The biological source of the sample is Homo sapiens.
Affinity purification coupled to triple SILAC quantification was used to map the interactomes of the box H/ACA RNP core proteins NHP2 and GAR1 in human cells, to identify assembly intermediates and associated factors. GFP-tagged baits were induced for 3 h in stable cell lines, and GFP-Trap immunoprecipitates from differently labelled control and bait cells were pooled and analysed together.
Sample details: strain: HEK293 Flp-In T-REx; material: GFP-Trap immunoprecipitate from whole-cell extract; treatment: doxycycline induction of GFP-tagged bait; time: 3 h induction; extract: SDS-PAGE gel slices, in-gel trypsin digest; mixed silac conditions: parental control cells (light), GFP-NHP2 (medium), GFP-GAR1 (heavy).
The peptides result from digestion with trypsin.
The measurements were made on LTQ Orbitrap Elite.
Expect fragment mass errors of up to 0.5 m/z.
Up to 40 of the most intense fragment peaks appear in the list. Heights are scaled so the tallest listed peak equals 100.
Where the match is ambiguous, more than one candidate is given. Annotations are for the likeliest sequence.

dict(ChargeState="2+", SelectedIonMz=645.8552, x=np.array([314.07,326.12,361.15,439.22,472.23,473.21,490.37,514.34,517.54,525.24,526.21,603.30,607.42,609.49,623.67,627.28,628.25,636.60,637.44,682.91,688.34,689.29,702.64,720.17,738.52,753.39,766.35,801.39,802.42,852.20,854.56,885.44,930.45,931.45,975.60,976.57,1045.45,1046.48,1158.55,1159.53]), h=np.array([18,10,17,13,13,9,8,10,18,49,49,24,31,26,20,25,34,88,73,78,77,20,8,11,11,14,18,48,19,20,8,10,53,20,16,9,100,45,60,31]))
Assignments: {"361.15": "b3", "472.23": "b4-H2O", "490.37": "b4", "514.34": "y8-H2O²⁺", "525.24": "y4", "603.30": "b5", "636.60": "precursor-H2O²⁺", "688.34": "y5", "689.29": "y5 iso1", "766.35": "b6", "801.39": "y6", "802.42": "y6 iso1", "930.45": "y7", "931.45": "y7 iso1", "1045.45": "y8", "1046.48": "y8 iso1", "1158.55": "y9", "1159.53": "y9 iso1"}
Potential peptides:
1) K(+4)LDELYGTWR(+6) (0.99)
Elemental formula: C53[13C]6H85[2H]4N15O17
Monoisotopic mass: 1289.7013 Da
Precursor error: -4.2 ppm
Intensity explained: 58%
Cleavages seen: 6 of 9
Precursor neutral mass: 1289.696 Da
Residues the ladder does not order: G7-R10